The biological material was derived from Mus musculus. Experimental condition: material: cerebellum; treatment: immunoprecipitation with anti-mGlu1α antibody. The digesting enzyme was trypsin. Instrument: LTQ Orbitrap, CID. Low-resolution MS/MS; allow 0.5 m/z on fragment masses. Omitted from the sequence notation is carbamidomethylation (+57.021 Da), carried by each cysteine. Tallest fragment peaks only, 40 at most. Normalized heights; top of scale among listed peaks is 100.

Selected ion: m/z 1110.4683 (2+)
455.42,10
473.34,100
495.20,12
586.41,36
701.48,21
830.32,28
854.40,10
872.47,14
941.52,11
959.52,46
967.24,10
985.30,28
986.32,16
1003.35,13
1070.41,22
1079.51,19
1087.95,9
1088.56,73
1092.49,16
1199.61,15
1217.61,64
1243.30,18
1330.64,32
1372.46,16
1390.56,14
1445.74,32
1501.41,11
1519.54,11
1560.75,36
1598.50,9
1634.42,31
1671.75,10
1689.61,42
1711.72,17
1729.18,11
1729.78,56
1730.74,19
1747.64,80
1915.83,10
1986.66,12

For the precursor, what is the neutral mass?
Taking the proton mass 1.00728 off the m/z and then multiplying by 2 gives 2218.922 Da.

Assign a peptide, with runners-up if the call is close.
EGNTEEDDLEEEEDLPAASK [0.99]

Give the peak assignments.
473.34,y5
1747.64,b15
1088.56,y10
1217.61,y11
1729.78,b15-H2O
959.52,y9
1689.61,y15
1560.75,y14
586.41,y6
1330.64,y12
1445.74,y13
830.32,y8
985.30,b9-H2O
701.48,y7
1730.74,b15-H2O iso1
1372.46,b12-H2O
1199.61,y11-H2O
1390.56,b12
872.47,b8-H2O
1003.35,b9
941.52,y9-H2O
1519.54,b13
1915.83,b17
1671.75,y15-H2O

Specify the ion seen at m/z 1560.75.
m/z 1560.75 is assigned as y14, that is, the last 14 residues (DDLEEEEDLPAASK), charge 1+.

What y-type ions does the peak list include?
y5, y6, y7, y8, y9, y10, y11, y12, y13, y14 and y15.